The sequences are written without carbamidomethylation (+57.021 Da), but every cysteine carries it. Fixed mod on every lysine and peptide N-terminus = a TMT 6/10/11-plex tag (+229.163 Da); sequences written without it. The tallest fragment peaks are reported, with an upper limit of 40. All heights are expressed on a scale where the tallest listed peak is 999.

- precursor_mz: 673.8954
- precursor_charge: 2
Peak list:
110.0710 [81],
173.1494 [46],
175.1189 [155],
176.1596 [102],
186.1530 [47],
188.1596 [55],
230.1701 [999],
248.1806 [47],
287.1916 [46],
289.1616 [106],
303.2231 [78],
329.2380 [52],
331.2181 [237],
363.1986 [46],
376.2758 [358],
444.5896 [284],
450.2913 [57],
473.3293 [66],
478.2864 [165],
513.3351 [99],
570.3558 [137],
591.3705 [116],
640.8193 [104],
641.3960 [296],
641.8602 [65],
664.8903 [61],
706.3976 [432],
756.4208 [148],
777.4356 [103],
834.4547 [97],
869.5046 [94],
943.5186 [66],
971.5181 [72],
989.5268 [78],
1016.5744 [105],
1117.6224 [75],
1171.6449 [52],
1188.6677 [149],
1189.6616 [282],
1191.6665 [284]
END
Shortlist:
  TFLDAGHK (prob. 0.99)
Mods: only the fixed ones
Error: +0.2 ppm
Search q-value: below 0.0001
Protein's organism: Rattus norvegicus
Neutral mass: 1345.776 Da
Order taken from the database: none
Peaks accounted for: 110.07: H immonium, 230.17: tag ion, 303.22: a1, 331.22: b1, 376.28: y1, 450.29: a2, 478.29: b2, 513.34: y2, 570.36: y3, 591.37: b3, 641.40: y4, 664.89: precursor-18^2, 706.40: b4, 756.42: y5, 777.44: b5, 834.45: b6, 869.50: y6, 943.52: a7, 971.52: b7, 1016.57: y7

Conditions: The sample derives from Rattus norvegicus. Recorded for this sample: strain: INS-1E; material: cell lysate; medium: Krebs-Ringer bicarbonate HEPES buffer; multiplexed conditions: high glucose 16.7 mM and low glucose 2.5 mM at 5, 30 and 60 min. Protease: trypsin. Which instrument? LTQ Orbitrap Elite.